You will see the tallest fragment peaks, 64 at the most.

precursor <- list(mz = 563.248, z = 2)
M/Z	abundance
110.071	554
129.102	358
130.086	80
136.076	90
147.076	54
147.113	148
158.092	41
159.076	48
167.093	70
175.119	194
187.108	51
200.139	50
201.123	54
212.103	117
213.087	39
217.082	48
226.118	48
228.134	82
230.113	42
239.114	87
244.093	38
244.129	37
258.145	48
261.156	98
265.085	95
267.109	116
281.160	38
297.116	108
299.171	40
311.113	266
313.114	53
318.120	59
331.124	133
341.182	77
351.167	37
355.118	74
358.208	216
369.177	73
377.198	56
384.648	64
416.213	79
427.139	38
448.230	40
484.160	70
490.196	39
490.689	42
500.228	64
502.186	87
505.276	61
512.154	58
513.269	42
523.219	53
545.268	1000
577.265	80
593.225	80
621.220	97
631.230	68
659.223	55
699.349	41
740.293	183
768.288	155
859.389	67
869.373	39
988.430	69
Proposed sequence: HEC(+57.02)H(+57.02)FPNK, high
Theoretical neutral mass: 1124.4822 Da
Bond coverage: 7 of 7
Measured neutral mass: 1124.481 Da
Order not shown by the fragments: none
Assignments:
147.11: y1
261.16: y2
358.21: y3
505.28: y4
859.39: y6
988.43: y7
267.11: b2
427.14: b3
621.22: b4
311.11: b4^2+
768.29: b5
384.65: b5^2+
490.20: b7^2+
129.10: y1-H2O
130.09: y1-NH3
244.13: y2-NH3
341.18: y3-NH3
239.11: a2
593.23: a4
740.29: a5
484.16: int. EC(+57.02)H(+57.02)
502.19: int. C(+57.02)H(+57.02)F
631.23: int. EC(+57.02)H(+57.02)F
110.07: imm(H)

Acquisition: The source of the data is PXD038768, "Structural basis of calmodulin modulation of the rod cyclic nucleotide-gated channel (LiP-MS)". Sample species: Bos taurus. Conditions of this sample: material: rod outer segment membranes. The proteins had been digested by trypsin. MS/MS on Orbitrap Exploris 480, fragmentation by HCD.